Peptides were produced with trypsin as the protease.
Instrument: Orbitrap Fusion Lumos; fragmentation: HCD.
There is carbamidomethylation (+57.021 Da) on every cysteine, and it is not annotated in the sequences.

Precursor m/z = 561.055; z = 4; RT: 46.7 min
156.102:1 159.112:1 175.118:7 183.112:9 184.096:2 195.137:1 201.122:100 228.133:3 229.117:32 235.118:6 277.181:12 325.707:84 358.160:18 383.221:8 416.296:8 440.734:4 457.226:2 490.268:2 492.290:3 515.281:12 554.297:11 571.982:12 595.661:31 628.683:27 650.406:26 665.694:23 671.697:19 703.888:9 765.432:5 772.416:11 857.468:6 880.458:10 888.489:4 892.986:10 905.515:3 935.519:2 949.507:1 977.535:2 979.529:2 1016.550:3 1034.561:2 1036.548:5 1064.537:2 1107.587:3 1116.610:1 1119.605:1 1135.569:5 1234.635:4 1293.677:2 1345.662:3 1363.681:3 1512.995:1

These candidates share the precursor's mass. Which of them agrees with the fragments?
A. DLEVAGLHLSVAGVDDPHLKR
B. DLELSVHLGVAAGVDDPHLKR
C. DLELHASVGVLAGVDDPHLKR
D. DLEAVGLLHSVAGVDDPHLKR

DLEVAGLHLSVAGVDDPHLKR (A). The number of matched b and y ions is 27 for A, 18 for B, 18 for C and 23 for D.

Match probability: 99%
Ion assignments:
a2	201.122
y5++	325.707
b2	229.117
y17+++	595.661
y18+++	628.683
y5	650.406
y19+++	671.697
b3	358.160
y14+++	515.281
y16+++	571.982
y4++	277.181
y14++	772.416
y10++	554.297
y17++	892.986
y7	880.458
y13++	703.888
y3	416.296
y6++	383.221
y1	175.118
int(PH)	235.118
y16++	857.468
y6	765.432
y9	1036.548
y7++	440.734
int(VAG)	228.133
y10	1107.587
b4	457.226
y12	1293.677
y8	979.529
y8++	490.268
b11-H2O	1116.610